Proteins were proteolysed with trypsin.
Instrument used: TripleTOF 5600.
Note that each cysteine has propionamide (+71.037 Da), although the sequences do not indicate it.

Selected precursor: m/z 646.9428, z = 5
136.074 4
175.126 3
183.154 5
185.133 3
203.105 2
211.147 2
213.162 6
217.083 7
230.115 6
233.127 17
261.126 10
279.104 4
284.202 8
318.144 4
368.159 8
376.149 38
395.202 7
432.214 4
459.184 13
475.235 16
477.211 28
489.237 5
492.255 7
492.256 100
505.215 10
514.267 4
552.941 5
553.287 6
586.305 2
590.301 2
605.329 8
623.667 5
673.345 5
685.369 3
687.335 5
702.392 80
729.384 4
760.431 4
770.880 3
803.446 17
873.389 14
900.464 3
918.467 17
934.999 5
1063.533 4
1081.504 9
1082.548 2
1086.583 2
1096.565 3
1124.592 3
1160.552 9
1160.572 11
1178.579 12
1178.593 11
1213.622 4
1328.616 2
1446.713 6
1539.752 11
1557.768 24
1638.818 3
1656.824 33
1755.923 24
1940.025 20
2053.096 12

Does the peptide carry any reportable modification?
No.

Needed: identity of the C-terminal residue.
Arginine, R.

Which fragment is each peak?
y3 +GYR at 395.202, y4 +P at 492.256, y5 +I at 605.329, y6 +P at 702.392, y7 +T at 803.446, y8 +D at 918.467, y10 +PY at 1178.579, b3 +TEH at 368.159, b4 +H at 505.215, b8 at 873.389, b11 +KLV at 1213.622, b14 +DTQ at 1557.768, b15 +V at 1656.824, b15^3 at 552.941, b16 +V at 1755.923, b17^2 +L at 934.999, b17^3 at 623.667, b18 +A at 1940.025, b19 +L at 2053.096, y4-17 at 475.235, y6-17 at 685.369, y8-18 at 900.464, y9-18 at 1063.533, y10-18 at 1160.572, y12-17^2 at 673.345, y13-18^2 at 729.384, b10-18 at 1096.565, b14-18 at 1539.752, b14-17^2 at 770.880, b15-18 at 1638.818, a2 at 203.105, internal DT at 217.083, internal TQ at 230.115, internal PGY at 318.144, internal PYD at 376.149, internal LPYD at 489.237, internal PYDTPI at 687.335, immonium Y at 136.074

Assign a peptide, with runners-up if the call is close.
#1 TEHHPDGVKLVDTQVVLALPYDTPIPGYR	very strong, 99%